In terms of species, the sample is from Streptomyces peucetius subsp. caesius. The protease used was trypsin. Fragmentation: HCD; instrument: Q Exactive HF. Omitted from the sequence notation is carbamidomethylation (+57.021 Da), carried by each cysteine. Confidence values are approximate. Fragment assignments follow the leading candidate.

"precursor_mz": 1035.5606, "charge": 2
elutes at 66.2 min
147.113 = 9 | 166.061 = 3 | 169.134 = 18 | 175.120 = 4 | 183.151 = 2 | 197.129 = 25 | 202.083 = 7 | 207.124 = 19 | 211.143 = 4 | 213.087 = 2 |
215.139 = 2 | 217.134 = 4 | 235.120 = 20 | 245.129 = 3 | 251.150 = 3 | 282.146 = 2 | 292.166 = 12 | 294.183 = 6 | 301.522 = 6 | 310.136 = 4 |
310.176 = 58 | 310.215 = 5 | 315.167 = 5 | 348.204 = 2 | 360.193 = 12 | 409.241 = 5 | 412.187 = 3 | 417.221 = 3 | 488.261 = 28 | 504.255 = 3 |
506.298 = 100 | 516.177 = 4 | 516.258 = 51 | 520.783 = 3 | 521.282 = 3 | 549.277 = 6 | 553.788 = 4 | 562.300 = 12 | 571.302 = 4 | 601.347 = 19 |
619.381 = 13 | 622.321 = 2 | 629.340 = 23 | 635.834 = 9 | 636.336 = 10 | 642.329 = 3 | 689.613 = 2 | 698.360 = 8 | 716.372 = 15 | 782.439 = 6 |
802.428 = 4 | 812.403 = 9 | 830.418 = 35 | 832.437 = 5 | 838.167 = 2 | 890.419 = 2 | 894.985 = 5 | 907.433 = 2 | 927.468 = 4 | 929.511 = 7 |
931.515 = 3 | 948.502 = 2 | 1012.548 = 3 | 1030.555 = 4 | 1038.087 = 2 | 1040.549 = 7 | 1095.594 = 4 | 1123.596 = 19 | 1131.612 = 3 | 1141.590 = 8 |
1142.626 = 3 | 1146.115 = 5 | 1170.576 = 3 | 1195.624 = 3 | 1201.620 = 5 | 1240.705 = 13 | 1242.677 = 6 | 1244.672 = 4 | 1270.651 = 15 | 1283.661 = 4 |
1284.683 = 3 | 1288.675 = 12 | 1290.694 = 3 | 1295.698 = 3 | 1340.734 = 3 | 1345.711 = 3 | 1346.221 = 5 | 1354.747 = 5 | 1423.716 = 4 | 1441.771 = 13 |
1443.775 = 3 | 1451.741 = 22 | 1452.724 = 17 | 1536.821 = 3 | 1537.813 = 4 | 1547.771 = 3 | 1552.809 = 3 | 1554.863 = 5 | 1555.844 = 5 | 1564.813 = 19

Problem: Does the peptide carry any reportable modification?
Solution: Yes, modified as follows: cyclisation to pyroglutamate on the N-terminus.

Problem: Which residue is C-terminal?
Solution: Lysine [K].

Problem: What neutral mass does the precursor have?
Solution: 2069.107 Da. Working: subtract the proton mass 1.00728 from the m/z, then multiply by 2.

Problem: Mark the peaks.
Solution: 506.298 is y4 | 310.176 is y2 | 516.258 is b5 | 830.418 is b8 | 488.261 is a5 | 197.129 is int(PV) | 629.340 is b6 | 1451.741 is b13 | 235.120 is int(PH) | 601.347 is a6 | 1123.596 is b11-H2O | 207.124 is int(PH-CO) | 1564.813 is b14 | 169.134 is int(PV-CO) | 716.372 is b7 | 1270.651 is b12-H2O | 619.381 is y5 | 1240.705 is y10 | 1441.771 is y12 | 562.300 is b11-H2O²⁺ | 1288.675 is b12 | 360.193 is int(PVY) | 292.166 is y2-H2O | 636.336 is b12-NH3²⁺ | 147.113 is y1 | 812.403 is b8-H2O | 635.834 is b12-H2O²⁺ | 698.360 is b7-H2O | 1141.590 is b11 | 929.511 is y7 | 1040.549 is b10 | 202.083 is int(SN) | 782.439 is y6 | 549.277 is int(PHLSN) | 409.241 is y3 | 894.985 is y15²⁺ | 310.215 is int(LPV) | 315.167 is int(LSN) | 1554.863 is y13 | 1354.747 is y11 | 571.302 is b11²⁺ | 1030.555 is y8 | 211.143 is int(PL) | 1537.813 is y13-NH3 | 927.468 is b9 | 251.150 is int(HL) | 521.282 is b10²⁺ iso1 | 1012.548 is y8-H2O | 1536.821 is y13-H2O | 520.783 is b10²⁺ | 1547.771 is b14-NH3 | 412.187 is int(TFY) | 348.204 is int(PHL) | 282.146 is b3 | 622.321 is int(PLTFY) | 183.151 is int(PL-CO) | 215.139 is int(LT)

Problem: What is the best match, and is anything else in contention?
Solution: [Gln->pyro-Glu]-QVAPHLSNPLTFYLPVYK (prob. 99%)

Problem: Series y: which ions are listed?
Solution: y1, y2, y3, y4, y5, y6, y7, y8, y10, y11, y12, y13 and y15.